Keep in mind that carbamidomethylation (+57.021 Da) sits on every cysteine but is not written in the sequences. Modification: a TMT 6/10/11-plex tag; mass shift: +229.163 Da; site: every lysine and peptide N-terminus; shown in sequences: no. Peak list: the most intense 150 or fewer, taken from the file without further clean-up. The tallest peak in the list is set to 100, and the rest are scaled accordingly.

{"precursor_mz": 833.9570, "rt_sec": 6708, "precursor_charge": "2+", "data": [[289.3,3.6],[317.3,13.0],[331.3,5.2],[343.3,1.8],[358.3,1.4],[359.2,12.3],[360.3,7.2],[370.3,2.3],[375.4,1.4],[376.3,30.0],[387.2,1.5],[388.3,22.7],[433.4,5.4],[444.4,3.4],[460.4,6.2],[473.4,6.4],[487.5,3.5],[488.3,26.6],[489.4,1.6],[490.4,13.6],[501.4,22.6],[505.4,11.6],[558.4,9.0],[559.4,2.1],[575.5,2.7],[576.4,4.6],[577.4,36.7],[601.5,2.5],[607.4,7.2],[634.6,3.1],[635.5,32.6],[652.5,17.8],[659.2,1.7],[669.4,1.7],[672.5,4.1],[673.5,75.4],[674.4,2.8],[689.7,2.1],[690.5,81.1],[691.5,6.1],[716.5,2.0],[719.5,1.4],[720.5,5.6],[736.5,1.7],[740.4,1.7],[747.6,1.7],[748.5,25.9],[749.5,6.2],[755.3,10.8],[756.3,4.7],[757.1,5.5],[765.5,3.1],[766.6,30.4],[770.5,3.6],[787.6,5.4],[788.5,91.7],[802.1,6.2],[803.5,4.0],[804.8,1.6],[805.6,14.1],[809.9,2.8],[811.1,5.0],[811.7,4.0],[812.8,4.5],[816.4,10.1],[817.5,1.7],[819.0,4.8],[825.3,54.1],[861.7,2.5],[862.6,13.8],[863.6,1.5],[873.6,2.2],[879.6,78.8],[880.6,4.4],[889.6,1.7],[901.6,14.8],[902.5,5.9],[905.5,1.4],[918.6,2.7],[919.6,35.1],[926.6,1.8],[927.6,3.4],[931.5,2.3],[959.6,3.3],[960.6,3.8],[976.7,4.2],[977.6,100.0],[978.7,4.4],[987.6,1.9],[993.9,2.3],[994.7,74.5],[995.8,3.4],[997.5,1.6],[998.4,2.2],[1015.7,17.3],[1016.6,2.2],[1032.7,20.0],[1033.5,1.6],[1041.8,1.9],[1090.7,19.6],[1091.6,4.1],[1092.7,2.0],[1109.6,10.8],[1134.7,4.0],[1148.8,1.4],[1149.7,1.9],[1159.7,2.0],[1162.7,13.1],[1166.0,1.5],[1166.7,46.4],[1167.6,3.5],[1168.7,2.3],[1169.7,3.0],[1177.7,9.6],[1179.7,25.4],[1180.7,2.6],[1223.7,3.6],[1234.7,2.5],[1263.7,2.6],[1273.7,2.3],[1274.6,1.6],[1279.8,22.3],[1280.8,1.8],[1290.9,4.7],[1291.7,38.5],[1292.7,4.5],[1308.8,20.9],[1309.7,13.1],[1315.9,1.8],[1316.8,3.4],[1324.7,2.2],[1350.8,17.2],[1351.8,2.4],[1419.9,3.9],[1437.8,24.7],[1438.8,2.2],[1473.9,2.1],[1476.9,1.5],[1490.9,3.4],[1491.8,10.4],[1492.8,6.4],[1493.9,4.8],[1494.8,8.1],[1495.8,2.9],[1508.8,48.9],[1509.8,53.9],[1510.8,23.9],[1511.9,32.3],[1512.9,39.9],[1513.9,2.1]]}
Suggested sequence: SALGDDINFEK - 0.99
PTMs: only the fixed ones; Calculated mass: 1665.8979 Da; Precursor error: +0.9 ppm; Share of listed intensity explained: 55%; Bond coverage: 10 of 10; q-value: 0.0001; Protein's organism: Homo sapiens; Residues whose order the peaks leave open: none
What each peak is:
mz,ion
376.3,y1
505.4,y2
652.5,y3
766.6,y4
879.6,y5
994.7,y6
1109.6,y7
1166.7,y8
1279.8,y9
1350.8,y10
317.3,b1
388.3,b2
501.4,b3
558.4,b4
673.5,b5
788.5,b6
901.6,b7
1015.7,b8
1162.7,b9
1291.7,b10
487.5,y2-H2O
488.3,y2-NH3
634.6,y3-H2O
635.5,y3-NH3
748.5,y4-H2O
861.7,y5-H2O
862.6,y5-NH3
976.7,y6-H2O
977.6,y6-NH3
370.3,b2-H2O
770.5,b6-H2O
1273.7,b10-H2O
289.3,a1
473.4,a3
873.6,a7
1134.7,a9
1263.7,a10
825.3,prec-H2O²⁺
489.4,y2-NH3 isotope
559.4,b4 isotope
674.4,b5 isotope
863.6,y5-NH3 isotope
880.6,y5 isotope
902.5,b7 isotope
978.7,y6-NH3 isotope
995.8,y6 isotope
1016.6,b8 isotope
1167.6,y8 isotope
1280.8,y9 isotope
1292.7,b10 isotope
1351.8,y10 isotope

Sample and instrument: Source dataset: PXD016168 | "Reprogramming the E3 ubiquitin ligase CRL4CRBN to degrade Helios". The sample analysed here came from Homo sapiens. Experimental condition: run type: fraction series; strain: Jurkat; material: cells; health: T-cell acute lymphoblastic leukemia cell line; time: 4 hours; tmt channels: vehicle (DMSO) x3, ALV1 1 µM, ALV2 1 µM; fraction: 21. The protease used was trypsin. For these measurements the instrument was Orbitrap Fusion Lumos and fragmentation was done by CID. Fragments were measured at unit resolution, so match them within 0.5 m/z.